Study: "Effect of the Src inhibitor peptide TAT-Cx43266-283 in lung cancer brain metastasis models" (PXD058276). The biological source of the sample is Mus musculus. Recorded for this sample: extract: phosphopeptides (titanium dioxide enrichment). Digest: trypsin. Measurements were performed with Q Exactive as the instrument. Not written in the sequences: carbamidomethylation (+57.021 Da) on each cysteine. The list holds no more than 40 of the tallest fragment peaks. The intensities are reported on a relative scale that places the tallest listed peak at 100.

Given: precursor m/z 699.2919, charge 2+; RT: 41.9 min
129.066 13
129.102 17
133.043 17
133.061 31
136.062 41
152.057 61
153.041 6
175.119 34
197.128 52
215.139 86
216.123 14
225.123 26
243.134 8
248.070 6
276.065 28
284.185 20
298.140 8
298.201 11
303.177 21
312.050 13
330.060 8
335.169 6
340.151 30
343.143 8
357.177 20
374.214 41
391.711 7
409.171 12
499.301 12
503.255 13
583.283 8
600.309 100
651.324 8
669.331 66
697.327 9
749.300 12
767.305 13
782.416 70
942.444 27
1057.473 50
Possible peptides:
* EIDCLS[Phospho]PEAQR, 0.99
Modified residues: phosphorylation on S6 | Molecular formula: C53H89N16O24PS | Calculated monoisotopic mass: 1396.5694 Da | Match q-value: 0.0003 | From protein: Leucine-rich repeat flightless-interacting protein 1 (Lrrfip1, Q3UZ39) | Residues: 11-21 | Organism: Mus musculus | Measured neutral mass: 1396.569 Da | Residues the ladder does not order: E1-I2, D3-L5
Fragment assignments: 133.04 -> C(cam) immonium; 175.12 -> y(1); 215.14 -> a(2); 225.12 -> b(2)-18; 243.13 -> b(2); 248.07 -> DC-28 internal; 276.07 -> DC internal; 298.14 -> PEA internal; 303.18 -> y(2); 335.17 -> y(6)-98^2+; 340.15 -> b(3)-18; 374.21 -> y(3); 391.71 -> y(7)-98^2+; 503.26 -> y(4); 583.28 -> y(5)-17; 600.31 -> y(5); 669.33 -> y(6)-98; 749.30 -> y(6)-18; 767.31 -> y(6); 782.42 -> y(7)-98; 942.44 -> y(8)-98; 1057.47 -> y(9)-98